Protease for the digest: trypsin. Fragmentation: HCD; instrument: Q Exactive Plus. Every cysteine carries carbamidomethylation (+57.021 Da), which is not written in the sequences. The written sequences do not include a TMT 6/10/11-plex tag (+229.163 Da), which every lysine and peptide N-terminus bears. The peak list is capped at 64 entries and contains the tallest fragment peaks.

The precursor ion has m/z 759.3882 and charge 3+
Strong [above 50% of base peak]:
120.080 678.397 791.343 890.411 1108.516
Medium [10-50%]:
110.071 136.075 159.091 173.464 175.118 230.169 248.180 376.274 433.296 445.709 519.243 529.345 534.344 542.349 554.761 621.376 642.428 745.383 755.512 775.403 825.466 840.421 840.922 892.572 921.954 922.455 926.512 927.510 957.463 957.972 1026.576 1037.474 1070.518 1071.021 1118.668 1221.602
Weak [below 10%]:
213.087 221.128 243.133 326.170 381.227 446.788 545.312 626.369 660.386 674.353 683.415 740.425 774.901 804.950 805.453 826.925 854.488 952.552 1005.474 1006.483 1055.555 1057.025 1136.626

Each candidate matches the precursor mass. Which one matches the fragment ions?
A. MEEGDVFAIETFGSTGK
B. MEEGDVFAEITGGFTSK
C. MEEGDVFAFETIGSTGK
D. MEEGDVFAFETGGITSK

A, namely MEEGDVFAIETFGSTGK.

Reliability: confident
Interpreted peaks: 120.080: immonium F | 230.169: whole tag | 243.133: IE internal | 376.274: y1+ | 433.296: y2+ | 534.344: y3+ | 621.376: y4+ | 660.386: y5-H2O+ | 678.397: y5+ | 791.343: b5+ | 825.466: y6+ | 890.411: b6+ | 926.512: y7+ | 927.510: y7+ isotope | 1037.474: b7+ | 1055.555: y8+ | 1108.516: b8+ | 1221.602: b9+